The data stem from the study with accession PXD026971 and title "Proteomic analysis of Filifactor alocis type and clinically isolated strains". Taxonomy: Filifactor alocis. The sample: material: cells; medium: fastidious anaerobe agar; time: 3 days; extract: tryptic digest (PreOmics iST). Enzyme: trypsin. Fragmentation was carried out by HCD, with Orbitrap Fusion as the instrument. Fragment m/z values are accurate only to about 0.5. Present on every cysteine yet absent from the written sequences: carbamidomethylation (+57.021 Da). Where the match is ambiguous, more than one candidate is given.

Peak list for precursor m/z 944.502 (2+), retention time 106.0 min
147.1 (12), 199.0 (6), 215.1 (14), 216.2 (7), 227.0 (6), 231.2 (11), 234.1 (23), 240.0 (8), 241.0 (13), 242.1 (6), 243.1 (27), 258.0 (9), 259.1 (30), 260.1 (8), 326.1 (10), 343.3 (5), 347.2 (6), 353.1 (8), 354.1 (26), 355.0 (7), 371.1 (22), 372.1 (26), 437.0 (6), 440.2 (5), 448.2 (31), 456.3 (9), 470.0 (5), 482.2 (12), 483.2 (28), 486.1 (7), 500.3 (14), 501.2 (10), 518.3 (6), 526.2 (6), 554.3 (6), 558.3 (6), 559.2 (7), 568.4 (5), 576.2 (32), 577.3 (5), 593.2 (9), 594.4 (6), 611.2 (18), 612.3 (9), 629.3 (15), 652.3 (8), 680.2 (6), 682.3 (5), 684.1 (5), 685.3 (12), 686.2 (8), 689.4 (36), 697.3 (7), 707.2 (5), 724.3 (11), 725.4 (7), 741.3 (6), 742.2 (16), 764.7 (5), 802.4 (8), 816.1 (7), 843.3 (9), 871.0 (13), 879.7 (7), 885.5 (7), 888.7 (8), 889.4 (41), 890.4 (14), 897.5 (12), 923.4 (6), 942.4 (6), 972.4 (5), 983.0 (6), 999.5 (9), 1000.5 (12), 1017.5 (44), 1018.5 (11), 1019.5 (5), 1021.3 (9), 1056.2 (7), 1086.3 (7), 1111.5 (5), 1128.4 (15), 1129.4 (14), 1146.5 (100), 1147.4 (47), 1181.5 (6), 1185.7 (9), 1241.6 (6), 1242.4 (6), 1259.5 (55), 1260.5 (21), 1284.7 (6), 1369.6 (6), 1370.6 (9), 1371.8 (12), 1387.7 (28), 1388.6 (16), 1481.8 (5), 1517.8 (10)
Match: EELEQIEQSLIQTLSK
Posterior probability: 0.99
Modifications: none
Formula: C81H138N20O31
Theoretical neutral mass: 1886.9837 Da
Backbone bonds with an ion: 14 of 15
Organism: Filifactor alocis
Neutral mass: 1886.989 Da
Fragment matches: y1 147.1 | y2 234.1 | b2-18 241.0 | b2 259.1 | y3 347.2 | b3-18 354.1 | b3 372.1 | y4 448.2 | b4-18 483.2 | b4 501.2 | y5-18 558.3 | y5-17 559.2 | y5 576.2 | y5 13C 577.3 | b5-18 611.2 | b5-18 13C 612.3 | b5 629.3 | y6 689.4 | b6-18 724.3 | b6 742.2 | y7 802.4 | a7 843.3 | y15-18(2+) 871.0 | y8 889.4 | y8 13C 890.4 | y9-18 999.5 | y9-17 1000.5 | y9 1017.5 | y9 13C 1018.5 | b9 1086.3 | y10 1146.5 | y10 13C 1147.4 | b10-18 1181.5 | y11-18 1241.6 | y11 1259.5 | y11 13C 1260.5 | a11 1284.7 | y12-18 1369.6 | y12-17 1370.6 | y12 1387.7 | y12 13C 1388.6